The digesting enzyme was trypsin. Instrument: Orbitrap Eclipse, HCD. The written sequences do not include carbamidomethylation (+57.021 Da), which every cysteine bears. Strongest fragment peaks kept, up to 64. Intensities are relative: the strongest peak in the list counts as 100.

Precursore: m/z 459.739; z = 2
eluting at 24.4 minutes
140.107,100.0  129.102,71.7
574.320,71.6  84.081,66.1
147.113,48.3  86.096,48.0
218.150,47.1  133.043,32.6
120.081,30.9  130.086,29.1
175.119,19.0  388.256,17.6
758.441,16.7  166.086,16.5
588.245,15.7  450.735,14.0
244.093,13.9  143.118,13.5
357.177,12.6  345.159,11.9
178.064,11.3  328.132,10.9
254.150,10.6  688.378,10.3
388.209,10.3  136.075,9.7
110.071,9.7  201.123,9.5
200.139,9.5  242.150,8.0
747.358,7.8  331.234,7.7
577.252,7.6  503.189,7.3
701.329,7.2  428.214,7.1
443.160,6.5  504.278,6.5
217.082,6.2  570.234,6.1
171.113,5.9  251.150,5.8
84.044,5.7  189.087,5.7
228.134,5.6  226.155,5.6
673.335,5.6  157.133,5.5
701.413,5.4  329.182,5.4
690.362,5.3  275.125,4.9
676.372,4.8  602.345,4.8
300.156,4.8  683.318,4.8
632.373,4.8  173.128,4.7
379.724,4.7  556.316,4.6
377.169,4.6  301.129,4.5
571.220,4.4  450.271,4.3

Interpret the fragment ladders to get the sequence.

The precursor m/z of 459.739 at charge 2+ translates to a neutral mass of 917.463 Da.

y ions, from the C-terminus, starting at water plus a proton (19.018):
y1 147.113: +128.095 = K
y2 218.150: +71.037 = A
y3 331.234: +113.084 = L/I
y4 388.256: +57.022 = G
y? 574.320: +186.064 = possibly W, or A + D, or E + G (order not shown)
y? 758.441: +184.121 = possibly A + L/I (order not shown)
Difference between MH+ and the last y ion: 160.03 = C(+57.02)

In the b series, reading runs from the N-terminus and begins at a proton (1.007):
b? 345.159: +344.152 = residues not identified by this step
b? 588.245: +243.086 = possibly D + Q, or E + N, or G + W (order not shown)
b? 701.329: +113.084 = L/I
What remains between the final b ion and the whole peptide (MH+, less water)? 199.13 = possibly A + K (order not shown)

Result: C<184.121><186.064>GLAK, incomplete where a mass is shown. L is written for L/I.

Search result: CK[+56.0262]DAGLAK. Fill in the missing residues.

K[+56.0262] accounts for the 184.121 gap (calc. 184.121).
DA accounts for the 186.064 gap (calc. 186.064).
Peptide mass: 917.464 Da (calculated).

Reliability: probable
Peak annotations:
y(1)-H2O 129.102
y(6) 574.320
immonium K-NH3 84.081
y(1) 147.113
immonium L/I 86.096
y(2) 218.150
a(1) 133.043
y(1)-NH3 130.086
y(4) 388.256
y(7) 758.441
b(5) 588.245
precursor-H2O²⁺ 450.735
int(DAG) 244.093
int(GL-CO) 143.118
int(DAGL) 357.177
b(2) 345.159
b(2)-NH3 328.132
y(2)-NH3 201.123
y(2)-H2O 200.139
int(AGL) 242.150
y(3) 331.234
b(6) 701.329
int(K[+56.0262]DAG) 428.214
b(3)-NH3 443.160
b(5)-H2O 570.234
int(GL) 171.113
a(6) 673.335
int(K[+56.0262]D) 300.156
b(6)-H2O 683.318
y(7)²⁺ 379.724
b(5)-NH3 571.220